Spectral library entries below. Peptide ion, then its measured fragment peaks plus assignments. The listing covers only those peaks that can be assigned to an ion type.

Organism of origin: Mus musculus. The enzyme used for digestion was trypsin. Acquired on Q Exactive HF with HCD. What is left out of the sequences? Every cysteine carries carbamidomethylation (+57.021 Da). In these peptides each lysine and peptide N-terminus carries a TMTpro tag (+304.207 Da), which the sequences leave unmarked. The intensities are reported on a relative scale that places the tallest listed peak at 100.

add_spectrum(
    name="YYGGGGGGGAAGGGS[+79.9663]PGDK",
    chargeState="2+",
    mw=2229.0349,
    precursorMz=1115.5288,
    mass_to_charge=[305.2147,440.2838,451.3206,468.2785,566.3475,603.3474,631.3415,688.3640,702.4146,720.4222,745.3834,802.4054,846.4675,859.4261,903.4872,916.4471,960.5092,973.4694,1030.4911,1031.5470,1073.5311,1101.5300,1172.5662,1229.5867,1286.6094,1412.6514],
    abundance=[58,47,96,84,13,13,29,18,6,100,11,13,10,15,6,8,28,17,18,6,6,30,17,7,6,12],
    ion=["cleaved tag","a1","y1","b1","y2","a2","b2","b3","y4-H2O","y4","b4","b5","y6-H3PO4","b6","y7-H3PO4","b7","y8-H3PO4","b8","b9","y9-H3PO4","a10","b10","b11","b12","b13","b15-H3PO4"]
)
Match confidence: 99%

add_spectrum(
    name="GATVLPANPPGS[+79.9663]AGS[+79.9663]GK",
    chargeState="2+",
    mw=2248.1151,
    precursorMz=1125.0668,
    mass_to_charge=[283.1404,305.2147,362.2363,380.1936,405.2784,433.2736,451.3206,490.3323,506.3266,508.3421,516.3112,534.3215,577.3641,605.3950,615.3795,633.3900,705.4228,718.4792,728.4644,746.4745,843.5267,886.5689,914.5653,929.4430,1000.6138,1028.6084],
    abundance=[4,10,16,2,9,30,12,2,8,17,18,70,7,28,32,100,9,11,5,94,3,2,6,3,2,13],
    ion=["int. PAN","cleaved tag","b1","int. PANP","a2","b2","y1","y2-H2O","a3","y2","b3-H2O","b3","y3-H3PO4","a4","b4-H2O","b4","y5-H3PO4","a5","b5-H2O","b5","b6","a7","b7","y7-H3PO4","a8","b8"]
)
Match confidence: 99%

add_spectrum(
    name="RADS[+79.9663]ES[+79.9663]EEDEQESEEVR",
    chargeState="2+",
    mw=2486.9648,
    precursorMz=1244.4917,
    mass_to_charge=[158.0926,175.1192,257.1612,274.1876,305.2147,385.2203,403.2301,461.3160,504.3578,532.3538,601.2939,619.3054,630.3541,647.3804,716.4020,730.3380,748.3477,845.4448,858.3981,876.4070,987.4395,1005.4499,1120.4785,1231.5088,1249.5209,1360.5514,1378.5637,1447.5824,1576.6300],
    abundance=[10,35,5,52,4,5,14,27,7,10,6,31,14,100,21,6,5,14,6,16,27,52,11,6,5,5,5,10,5],
    ion=["y1-NH3","y1","y2-NH3","y2","cleaved tag","y3-H2O","y3","b1","a2","b2","y5-H2O","y5","b3-NH3","b3","b4-H3PO4","y6-H2O","y6","b5-H3PO4","y7-H2O","y7","y8-H2O","y8","y9","y10-H2O","y10","y11-H2O","y11","y12-H3PO4","y13-H3PO4"]
)
Match confidence: 95%